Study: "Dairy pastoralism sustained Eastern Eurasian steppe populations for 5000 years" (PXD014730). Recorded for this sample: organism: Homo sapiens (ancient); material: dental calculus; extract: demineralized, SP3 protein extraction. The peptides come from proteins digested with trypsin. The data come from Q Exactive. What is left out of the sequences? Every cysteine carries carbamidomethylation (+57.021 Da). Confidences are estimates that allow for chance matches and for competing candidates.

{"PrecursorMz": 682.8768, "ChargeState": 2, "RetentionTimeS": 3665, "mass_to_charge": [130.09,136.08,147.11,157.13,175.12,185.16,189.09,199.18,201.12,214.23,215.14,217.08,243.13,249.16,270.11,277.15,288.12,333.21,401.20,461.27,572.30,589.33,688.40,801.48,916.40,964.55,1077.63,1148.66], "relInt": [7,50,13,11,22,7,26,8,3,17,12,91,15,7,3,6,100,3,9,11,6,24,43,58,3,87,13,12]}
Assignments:
147.11 → y1
461.27 → y4
589.33 → y5
688.40 → y6
801.48 → y7
964.55 → y8
1077.63 → y9
1148.66 → y10
217.08 → b2
288.12 → b3
401.20 → b4
130.09 → y1-NH3
572.30 → y5-NH3
270.11 → b3-H2O
189.09 → a2
201.12 → internal-SI
249.16 → internal-LY-CO
277.15 → internal-LY
136.08 → imm(Y)
Call: SEALYLVQNSIK (firm)
Formula: C61H101N15O20
Theoretical neutral mass: 1363.7347 Da
Error: +3.2 ppm
Share of listed intensity explained: 85%
Backbone bonds with an ion: 8 of 11
Observed mass: 1363.739 Da
Stretches of unproven order: S1-E2, N9-I11